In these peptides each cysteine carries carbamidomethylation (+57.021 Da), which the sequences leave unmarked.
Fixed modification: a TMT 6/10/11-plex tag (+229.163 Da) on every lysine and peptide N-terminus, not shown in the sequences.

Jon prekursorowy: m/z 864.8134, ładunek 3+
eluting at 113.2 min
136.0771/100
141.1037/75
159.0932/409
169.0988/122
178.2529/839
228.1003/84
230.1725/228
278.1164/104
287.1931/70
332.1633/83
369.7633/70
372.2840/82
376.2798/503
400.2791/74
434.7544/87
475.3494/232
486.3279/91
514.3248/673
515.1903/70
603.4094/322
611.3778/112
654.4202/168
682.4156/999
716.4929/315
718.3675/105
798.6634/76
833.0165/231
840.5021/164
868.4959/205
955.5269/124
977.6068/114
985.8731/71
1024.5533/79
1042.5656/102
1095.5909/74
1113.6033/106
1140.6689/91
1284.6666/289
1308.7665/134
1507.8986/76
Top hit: GLNPAWSSAGNPAYNFLQVK
Match probability: 0.99
Other candidates: -
Modifications: only the fixed ones | Molecular formula: C114[13C]8H184N28[15N]2O32 | Theoretical neutral mass: 2591.3902 Da | Share of listed intensity explained: 79% | Backbone bonds with an ion: 16 of 19 | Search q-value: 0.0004 | Protein match: Molybdopterin oxidoreductase (Dhaf_1950, B8FR75) | Protein positions: 227-246 | Observed mass: 2591.418 Da | Residues the ladder does not order: G10-N11, P12-A13, N15-F16
Assignments:
136.0771,imm. Y
141.1037,int PA-CO
159.0932,imm. W
169.0988,int PA
230.1725,tag ion
278.1164,int YN
287.1931,b1
332.1633,int PAY
372.2840,a2
376.2798,y1
400.2791,b2
475.3494,y2
486.3279,a3
514.3248,b3
603.4094,y3
611.3778,b4
654.4202,a5
682.4156,b5
716.4929,y4
840.5021,a6
868.4959,b6
955.5269,b7
977.6068,y6
1024.5533,b8-H2O
1042.5656,b8
1095.5909,b9-H2O
1113.6033,b9
1140.6689,y7
1284.6666,b11
1308.7665,y9

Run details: The sample under study is from Desulfitobacterium hafniense DCB-2. The sample: strain: DCB-2; material: cells; extract: OFF-Gel peptide fraction; fraction: 12. Protease: trypsin. MS instrument: Orbitrap Fusion Lumos | fragmentation: HCD.